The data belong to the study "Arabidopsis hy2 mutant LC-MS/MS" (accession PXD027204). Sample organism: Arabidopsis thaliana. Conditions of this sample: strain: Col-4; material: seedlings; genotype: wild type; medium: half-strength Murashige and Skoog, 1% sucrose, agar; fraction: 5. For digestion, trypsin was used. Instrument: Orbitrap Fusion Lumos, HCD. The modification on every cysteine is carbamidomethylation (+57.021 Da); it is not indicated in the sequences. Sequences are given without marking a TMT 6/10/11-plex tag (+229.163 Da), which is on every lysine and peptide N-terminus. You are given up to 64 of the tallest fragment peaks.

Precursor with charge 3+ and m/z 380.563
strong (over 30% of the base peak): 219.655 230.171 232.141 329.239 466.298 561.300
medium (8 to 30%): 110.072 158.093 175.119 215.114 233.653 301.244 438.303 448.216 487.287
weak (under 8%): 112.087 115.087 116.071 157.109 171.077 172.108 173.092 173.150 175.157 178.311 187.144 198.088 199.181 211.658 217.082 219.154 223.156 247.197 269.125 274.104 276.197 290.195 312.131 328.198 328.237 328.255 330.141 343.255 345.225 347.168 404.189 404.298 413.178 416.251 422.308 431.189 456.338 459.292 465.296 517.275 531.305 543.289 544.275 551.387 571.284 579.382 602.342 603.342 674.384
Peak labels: immonium H (110.072) | immonium R-NH3 (112.087) | y1-H2O (157.109) | y1-NH3 (158.093) | y1 (175.119) | y2-NH3 (215.114) | int TD (217.082) | whole tag (230.171) | y2 (232.141) | b2++ (233.653) | int TDG (274.104) | b3++ (290.195) | a1 (301.244) | b1 (329.239) | y3-NH3 (330.141) | y3 (347.168) | y4-NH3 (431.189) | a2 (438.303) | y4 (448.216) | b2 (466.298) | y5-H2O (543.289) | y5-NH3 (544.275) | a3 (551.387) | y5 (561.300) | b3 (579.382) | y6 (674.384)
Possible sequences:
* VHILTDGR	near certain
Modified residues: only the fixed ones
Chemical formula: C47[13C]4H87N14[15N]O14
Calculated monoisotopic mass: 1138.6661 Da
Intensity explained: 81%
Backbone bonds with an ion: 7 of 7
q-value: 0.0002
Order taken from the database: none